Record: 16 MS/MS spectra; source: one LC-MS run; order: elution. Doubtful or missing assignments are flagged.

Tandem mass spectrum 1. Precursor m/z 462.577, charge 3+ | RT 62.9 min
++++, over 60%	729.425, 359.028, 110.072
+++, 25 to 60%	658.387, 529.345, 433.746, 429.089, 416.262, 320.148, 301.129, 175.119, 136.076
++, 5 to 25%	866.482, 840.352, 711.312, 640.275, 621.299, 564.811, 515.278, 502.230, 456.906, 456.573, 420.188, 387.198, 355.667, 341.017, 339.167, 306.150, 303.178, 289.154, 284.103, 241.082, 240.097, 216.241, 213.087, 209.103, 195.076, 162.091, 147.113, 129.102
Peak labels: {"110.072": "Imm-H", "136.076": "Imm-Y", "175.119": "y1", "209.103": "int HA", "240.097": "b2-H2O", "241.082": "b2-NH3", "301.129": "int YH", "303.178": "y2", "320.148": "b5-H2O^2+", "339.167": "b3-H2O", "355.667": "b6-H2O^2+", "416.262": "y3", "420.188": "b7-H2O^2+", "433.746": "y7^2+", "456.573": "precursor-H2O^3+", "456.906": "precursor-NH3^3+", "502.230": "b4-H2O", "515.278": "y8^2+", "529.345": "y4", "564.811": "y9^2+", "640.275": "b5-NH3", "658.387": "y5", "711.312": "b6-NH3", "729.425": "y6", "840.352": "b7-NH3", "866.482": "y7"}
Hits:
#1 QEVYHAELLQR	near certain
Neutral mass: 1384.709 Da

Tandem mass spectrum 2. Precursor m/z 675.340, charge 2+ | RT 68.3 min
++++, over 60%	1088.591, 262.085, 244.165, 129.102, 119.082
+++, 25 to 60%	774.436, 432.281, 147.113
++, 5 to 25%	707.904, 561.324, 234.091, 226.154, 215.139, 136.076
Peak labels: {"129.102": "y1-H2O", "147.113": "y1", "234.091": "a2", "262.085": "b2", "432.281": "y4", "561.324": "y5", "774.436": "y7", "1088.591": "y10"}
Hits:
#1 TC[Carbamidomethyl]SNINVETAIK	very likely
Neutral mass: 1348.665 Da

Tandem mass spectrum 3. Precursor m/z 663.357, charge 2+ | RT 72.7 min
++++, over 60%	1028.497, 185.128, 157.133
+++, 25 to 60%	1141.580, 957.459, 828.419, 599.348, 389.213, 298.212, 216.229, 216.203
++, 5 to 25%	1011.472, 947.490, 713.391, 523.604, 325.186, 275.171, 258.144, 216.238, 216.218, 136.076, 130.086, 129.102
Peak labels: {"129.102": "y1-H2O", "130.086": "y1-NH3", "157.133": "a2", "185.128": "b2", "258.144": "y2-NH3", "275.171": "y2", "298.212": "b3", "325.186": "int NPI", "389.213": "y3", "599.348": "y5", "713.391": "y6", "828.419": "y7", "957.459": "y8", "1011.472": "y9-NH3", "1028.497": "y9", "1141.580": "y10"}
Hits:
#1 ALIAEDNPINQK	near certain
Neutral mass: 1324.699 Da

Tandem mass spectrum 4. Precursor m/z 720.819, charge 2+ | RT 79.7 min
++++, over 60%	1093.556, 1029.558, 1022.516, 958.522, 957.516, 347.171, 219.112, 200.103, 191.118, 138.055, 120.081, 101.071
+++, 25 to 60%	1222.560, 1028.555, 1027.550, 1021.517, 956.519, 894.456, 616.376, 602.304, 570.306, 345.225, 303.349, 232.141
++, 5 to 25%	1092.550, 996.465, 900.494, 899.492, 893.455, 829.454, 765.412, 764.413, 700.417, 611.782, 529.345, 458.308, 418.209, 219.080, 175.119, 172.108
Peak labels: {"219.080": "b2", "611.782": "y10^2+", "996.465": "y8", "1222.560": "y10"}
Hits:
#1 AM[Oxidation]PEALC[Carbamidomethyl]YMNPK	toss-up
Neutral mass: 1439.623 Da
Likely interfering peptide: FAQAGAEM[Oxidation]SALLGR [z=2] - y1 175.119, b2 219.112, y2 232.141, y3 345.225, b3 347.171, b4 418.209, y4 458.308, y5 529.345, y6 616.376

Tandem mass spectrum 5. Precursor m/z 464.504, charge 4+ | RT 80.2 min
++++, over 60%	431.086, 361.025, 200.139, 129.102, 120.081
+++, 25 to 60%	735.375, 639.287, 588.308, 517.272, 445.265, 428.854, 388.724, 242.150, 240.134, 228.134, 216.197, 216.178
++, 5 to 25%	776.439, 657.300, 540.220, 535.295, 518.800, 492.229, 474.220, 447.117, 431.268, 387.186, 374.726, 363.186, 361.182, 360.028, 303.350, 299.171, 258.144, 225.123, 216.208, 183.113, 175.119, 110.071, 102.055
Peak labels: {"102.055": "Imm-E", "110.071": "Imm-H", "120.081": "Imm-F", "225.123": "b2-NH3", "242.150": "b2", "363.186": "y3", "387.186": "int EKE", "388.724": "b7^2+", "445.265": "b8^2+", "474.220": "y4-H2O", "492.229": "y4", "518.800": "b9^2+", "776.439": "b7"}
Hits:
#1 IQKPTAHIFVEVEKES	very likely
Neutral mass: 1853.987 Da

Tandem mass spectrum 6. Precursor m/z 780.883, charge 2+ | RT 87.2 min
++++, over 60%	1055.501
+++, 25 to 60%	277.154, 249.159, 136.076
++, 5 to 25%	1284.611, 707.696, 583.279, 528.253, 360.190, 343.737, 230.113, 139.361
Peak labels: {"136.076": "Imm-Y", "230.113": "int TQ", "249.159": "a2", "277.154": "b2", "360.190": "b3-H2O", "528.253": "y9^2+", "583.279": "y10-H2O^2+", "1055.501": "y9", "1284.611": "y11"}
Hits:
#1 LYTQPEDVAYAYK	toss-up
Neutral mass: 1559.751 Da

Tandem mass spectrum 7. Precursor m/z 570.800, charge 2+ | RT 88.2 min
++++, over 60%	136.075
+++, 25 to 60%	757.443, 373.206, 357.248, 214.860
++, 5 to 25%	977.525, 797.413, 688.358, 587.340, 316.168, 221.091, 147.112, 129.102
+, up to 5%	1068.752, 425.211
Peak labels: {"129.102": "y1-H2O", "136.075": "Imm-Y", "147.112": "y1", "221.091": "b2", "357.248": "y3", "587.340": "y5", "757.443": "y7", "977.525": "y9"}
Hits:
#1 YGYGLTEPLK	near certain
Neutral mass: 1139.585 Da

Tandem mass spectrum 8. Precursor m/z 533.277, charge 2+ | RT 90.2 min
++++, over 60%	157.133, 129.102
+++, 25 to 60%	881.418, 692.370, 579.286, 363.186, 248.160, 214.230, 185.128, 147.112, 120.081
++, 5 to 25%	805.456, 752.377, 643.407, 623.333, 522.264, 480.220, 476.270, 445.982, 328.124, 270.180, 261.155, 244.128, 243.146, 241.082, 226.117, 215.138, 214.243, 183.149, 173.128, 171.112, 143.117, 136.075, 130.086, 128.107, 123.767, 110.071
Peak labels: {"120.081": "Imm-F", "129.102": "y1-H2O", "130.086": "y1-NH3", "147.112": "y1", "157.133": "a2", "185.128": "b2", "248.160": "y2", "363.186": "y3", "476.270": "y4", "623.333": "y5", "752.377": "y6", "881.418": "y7"}
Hits:
#1 AIEEFLDTK	near certain
Neutral mass: 1064.539 Da

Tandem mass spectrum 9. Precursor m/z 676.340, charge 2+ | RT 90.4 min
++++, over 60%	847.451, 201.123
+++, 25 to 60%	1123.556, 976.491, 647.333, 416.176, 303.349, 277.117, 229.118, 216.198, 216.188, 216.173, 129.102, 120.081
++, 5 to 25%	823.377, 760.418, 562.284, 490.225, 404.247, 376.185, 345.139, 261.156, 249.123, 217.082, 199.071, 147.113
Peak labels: {"120.081": "Imm-F", "129.102": "y1-H2O", "147.113": "y1", "199.071": "int ES-H2O", "201.123": "a2", "217.082": "int ES", "229.118": "b2", "249.123": "int FE-CO", "277.117": "int FE", "376.185": "b3", "404.247": "y3", "562.284": "y10^2+", "647.333": "y6", "760.418": "y7", "847.451": "y8", "976.491": "y9", "1123.556": "y10"}
Hits:
#1 DIFESLGADKEK	near certain
Neutral mass: 1350.665 Da

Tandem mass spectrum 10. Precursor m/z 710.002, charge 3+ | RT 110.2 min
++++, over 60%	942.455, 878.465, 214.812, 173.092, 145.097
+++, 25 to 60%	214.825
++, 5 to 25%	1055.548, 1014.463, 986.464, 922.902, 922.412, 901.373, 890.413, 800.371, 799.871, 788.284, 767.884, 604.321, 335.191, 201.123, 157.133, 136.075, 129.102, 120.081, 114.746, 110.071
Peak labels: {"110.071": "Imm-H", "120.081": "Imm-F", "129.102": "y1-H2O", "136.075": "Imm-Y", "145.097": "a2", "173.092": "b2", "335.191": "y3", "799.871": "y14^2+", "800.371": "y14^2+ isotope", "878.465": "y8-CH4SO", "942.455": "y8", "1055.548": "y9"}
Hits:
#1 TALDEDGFSHIPIM[Oxidation]SYSTK	very likely
Neutral mass: 2126.984 Da

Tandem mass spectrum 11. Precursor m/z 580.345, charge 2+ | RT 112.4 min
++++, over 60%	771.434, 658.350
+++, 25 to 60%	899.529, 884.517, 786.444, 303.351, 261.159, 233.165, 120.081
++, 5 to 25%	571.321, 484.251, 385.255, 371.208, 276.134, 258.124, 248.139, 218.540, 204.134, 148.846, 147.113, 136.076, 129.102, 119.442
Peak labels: {"120.081": "Imm-F", "129.102": "y1-H2O", "147.113": "y1", "204.134": "y2", "233.165": "a2", "261.159": "b2", "786.444": "y8", "899.529": "y9"}
Hits:
#1 LFIAANNLVGK	very likely
Neutral mass: 1158.675 Da

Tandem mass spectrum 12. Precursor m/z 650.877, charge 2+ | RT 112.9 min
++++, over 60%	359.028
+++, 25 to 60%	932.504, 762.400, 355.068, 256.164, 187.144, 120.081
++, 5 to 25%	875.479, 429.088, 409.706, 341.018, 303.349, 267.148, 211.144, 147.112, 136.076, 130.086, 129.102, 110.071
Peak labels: {"129.102": "y1-H2O", "130.086": "y1-NH3", "147.112": "y1", "256.164": "b3", "762.400": "y7", "875.479": "y8", "932.504": "y9"}
Hits:
#1 AALLGISTDQIAK	very likely
Neutral mass: 1299.739 Da

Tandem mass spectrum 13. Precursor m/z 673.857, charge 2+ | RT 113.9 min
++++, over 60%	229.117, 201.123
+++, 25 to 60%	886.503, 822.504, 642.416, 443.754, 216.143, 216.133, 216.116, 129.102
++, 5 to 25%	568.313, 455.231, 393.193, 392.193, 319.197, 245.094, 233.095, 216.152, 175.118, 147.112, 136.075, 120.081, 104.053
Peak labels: {"104.053": "Imm-M", "129.102": "y1-H2O", "147.112": "y1", "201.123": "a2", "229.117": "b2", "233.095": "int MT", "245.094": "int PM[Oxidation]", "319.197": "y3", "443.754": "y8^2+", "455.231": "int PM[Oxidation]PL", "568.313": "int PM[Oxidation]PLI", "642.416": "y6", "822.504": "y8-CH4SO", "886.503": "y8"}
Hits:
#1 DLMTPM[Oxidation]PLITAK	very likely
Neutral mass: 1345.699 Da

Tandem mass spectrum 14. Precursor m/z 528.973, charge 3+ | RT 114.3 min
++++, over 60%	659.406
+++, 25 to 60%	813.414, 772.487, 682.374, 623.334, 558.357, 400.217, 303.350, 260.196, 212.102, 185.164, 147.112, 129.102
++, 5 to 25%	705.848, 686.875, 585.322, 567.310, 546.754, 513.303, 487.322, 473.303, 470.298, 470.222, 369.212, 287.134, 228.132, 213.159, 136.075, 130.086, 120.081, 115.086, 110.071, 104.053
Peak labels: {"104.053": "Imm-M", "129.102": "y1-H2O", "130.086": "y1-NH3", "147.112": "y1", "185.164": "a2", "213.159": "b2", "228.132": "int NL", "260.196": "y2", "287.134": "int TAN", "400.217": "int LTAN", "470.222": "int KEDP", "470.298": "b4", "487.322": "y4", "558.357": "y5", "567.310": "b5-H2O", "585.322": "b5", "659.406": "y6", "682.374": "b6", "686.875": "y12^2+", "772.487": "y7", "813.414": "b7"}
Hits:
#1 IVKEDPMLTANLLK	near certain
Neutral mass: 1583.897 Da

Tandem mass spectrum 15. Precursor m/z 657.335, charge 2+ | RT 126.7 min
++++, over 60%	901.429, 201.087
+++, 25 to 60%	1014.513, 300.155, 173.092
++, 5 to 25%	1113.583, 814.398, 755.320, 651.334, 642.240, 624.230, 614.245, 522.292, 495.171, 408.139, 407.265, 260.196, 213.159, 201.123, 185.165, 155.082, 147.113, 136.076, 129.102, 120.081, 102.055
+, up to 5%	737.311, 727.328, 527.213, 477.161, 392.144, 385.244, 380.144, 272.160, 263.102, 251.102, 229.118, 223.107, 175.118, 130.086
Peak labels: {"102.055": "Imm-E", "120.081": "Imm-F", "129.102": "y1-H2O", "130.086": "y1-NH3", "136.076": "Imm-Y", "147.113": "y1", "173.092": "a2", "185.165": "int VI-CO", "201.087": "b2", "201.123": "int IS", "213.159": "int VI", "223.107": "int SY-CO", "229.118": "int EV", "251.102": "int SY", "260.196": "y2", "263.102": "int DF", "272.160": "a3", "300.155": "b3", "380.144": "int SYE", "392.144": "int EDF", "407.265": "y3", "408.139": "int YED", "495.171": "int SYED", "522.292": "y4", "651.334": "y5", "814.398": "y6", "901.429": "y7", "1014.513": "y8", "1113.583": "y9"}
Hits:
#1 AEVISYEDFIK	near certain
Neutral mass: 1312.655 Da

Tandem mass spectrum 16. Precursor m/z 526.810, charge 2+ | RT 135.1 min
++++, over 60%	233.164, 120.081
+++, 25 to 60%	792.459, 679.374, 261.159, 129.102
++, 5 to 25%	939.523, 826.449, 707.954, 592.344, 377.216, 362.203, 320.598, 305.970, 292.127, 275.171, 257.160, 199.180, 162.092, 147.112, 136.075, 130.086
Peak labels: {"120.081": "Imm-F", "129.102": "y1-H2O", "130.086": "y1-NH3", "147.112": "y1", "233.164": "a2", "257.160": "y2-H2O", "261.159": "b2", "275.171": "y2", "292.127": "int SGF", "592.344": "y5", "679.374": "y6", "792.459": "y7", "939.523": "y8"}
Hits:
#1 LFLSGFLQK	near certain
Neutral mass: 1051.605 Da

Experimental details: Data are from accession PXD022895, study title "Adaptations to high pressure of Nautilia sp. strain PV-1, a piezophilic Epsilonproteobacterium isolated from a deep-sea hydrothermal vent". Species of origin: Nautilia sp. PV-1. Cells lysed in Laemmli buffer with sonication and urea, SDS-PAGE gel bands trypsin-digested, peptides desalted on a precolumn and separated on a 75 µm nano column; label-free spectral counting on Q Exactive HF with nanoelectrospray. Conditions of this sample: strain: PV-1; material: cells; genome: NZ_CP026530. The digesting enzyme was trypsin. The instrument used was Q Exactive HF.